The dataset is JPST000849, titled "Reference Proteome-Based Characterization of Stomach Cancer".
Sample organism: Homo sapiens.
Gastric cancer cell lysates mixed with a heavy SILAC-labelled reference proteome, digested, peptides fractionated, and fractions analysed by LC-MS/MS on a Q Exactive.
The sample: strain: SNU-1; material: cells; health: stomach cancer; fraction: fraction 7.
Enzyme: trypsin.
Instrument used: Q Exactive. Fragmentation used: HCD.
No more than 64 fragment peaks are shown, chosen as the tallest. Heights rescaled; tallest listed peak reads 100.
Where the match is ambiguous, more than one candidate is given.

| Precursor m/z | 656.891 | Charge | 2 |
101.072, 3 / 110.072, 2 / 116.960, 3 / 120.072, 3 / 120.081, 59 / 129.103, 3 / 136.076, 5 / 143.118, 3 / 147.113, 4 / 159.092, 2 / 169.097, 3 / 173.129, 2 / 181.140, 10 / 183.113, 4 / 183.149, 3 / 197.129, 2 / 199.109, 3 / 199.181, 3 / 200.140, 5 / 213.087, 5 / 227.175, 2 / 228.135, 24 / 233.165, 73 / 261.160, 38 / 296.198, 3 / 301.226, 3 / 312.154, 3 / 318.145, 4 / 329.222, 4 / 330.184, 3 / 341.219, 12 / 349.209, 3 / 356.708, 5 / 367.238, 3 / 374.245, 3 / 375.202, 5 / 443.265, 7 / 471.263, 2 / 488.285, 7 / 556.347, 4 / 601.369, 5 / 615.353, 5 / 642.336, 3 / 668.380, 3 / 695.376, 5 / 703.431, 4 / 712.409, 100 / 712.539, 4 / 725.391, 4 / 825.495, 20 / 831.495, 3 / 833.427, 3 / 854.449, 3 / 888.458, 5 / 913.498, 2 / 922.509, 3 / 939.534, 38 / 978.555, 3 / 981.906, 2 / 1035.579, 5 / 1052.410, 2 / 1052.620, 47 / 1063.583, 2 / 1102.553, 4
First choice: FILNLPTFSVR[+6.0201] [99%]
Modified residues: a heavy SILAC label on R11 | Intensity explained: 77% | Bond coverage: 7 of 10 | Taxon: Homo sapiens | Measured neutral mass: 1311.767 Da | Stretches of unproven order: F1-I2, T7-F8, S9-V10
Assignments: 181.140 y1; 367.238 y3; 615.353 y5; 712.409 y6; 356.708 y6++; 825.495 y7; 939.534 y8; 1052.620 y9; 261.160 b2; 374.245 b3; 488.285 b4; 601.369 b5; 695.376 y6-NH3; 922.509 y8-NH3; 471.263 b4-NH3; 233.165 a2; 199.109 internal PT; 199.181 internal IL-CO; 200.140 internal LN-CO; 227.175 internal IL; 228.135 internal LN; 341.219 internal ILN; 120.081 imm F